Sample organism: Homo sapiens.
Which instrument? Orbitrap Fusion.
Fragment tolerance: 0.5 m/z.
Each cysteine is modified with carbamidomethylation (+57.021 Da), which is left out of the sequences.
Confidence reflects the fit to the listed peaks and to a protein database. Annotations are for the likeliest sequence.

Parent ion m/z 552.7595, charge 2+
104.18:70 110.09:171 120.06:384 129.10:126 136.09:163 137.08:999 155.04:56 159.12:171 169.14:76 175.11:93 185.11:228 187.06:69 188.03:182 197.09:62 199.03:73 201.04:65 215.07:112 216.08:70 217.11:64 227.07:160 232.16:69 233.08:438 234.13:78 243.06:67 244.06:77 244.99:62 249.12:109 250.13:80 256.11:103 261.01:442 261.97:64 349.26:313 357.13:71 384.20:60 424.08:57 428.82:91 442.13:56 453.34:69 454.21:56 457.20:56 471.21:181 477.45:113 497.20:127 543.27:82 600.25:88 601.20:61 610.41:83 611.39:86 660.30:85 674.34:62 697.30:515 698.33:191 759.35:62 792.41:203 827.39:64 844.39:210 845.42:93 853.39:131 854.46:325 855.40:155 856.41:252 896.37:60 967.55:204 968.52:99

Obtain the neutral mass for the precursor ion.
Mass (neutral) 1103.504 Da, computed as (m/z − 1.00728) × 2.

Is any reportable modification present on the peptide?
Yes, the peptide bears a heavy SILAC label on K9.

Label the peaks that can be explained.
120.06: imm(F), 137.08: y1-H2O, 155.04: y1, 233.08: a2, 243.06: b2-H2O, 256.11: y2, 261.01: b2, 349.26: y6(2+), 384.20: y3, 453.34: y4-H2O, 471.21: y4, 600.25: y5, 697.30: y6, 698.33: y6 isotope, 827.39: y7-NH3, 844.39: y7, 845.42: y7 isotope

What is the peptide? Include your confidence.
MEFPESQTK[Label:13C(6)15N(2)] [0.99]

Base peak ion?
m/z 137.08 is assigned as y1-H2O, that is, the last residue (K), charge 1+ after loss of water.

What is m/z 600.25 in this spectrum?
The peak at m/z 600.25 is y5: the last 5 residues (ESQTK), charge 1+.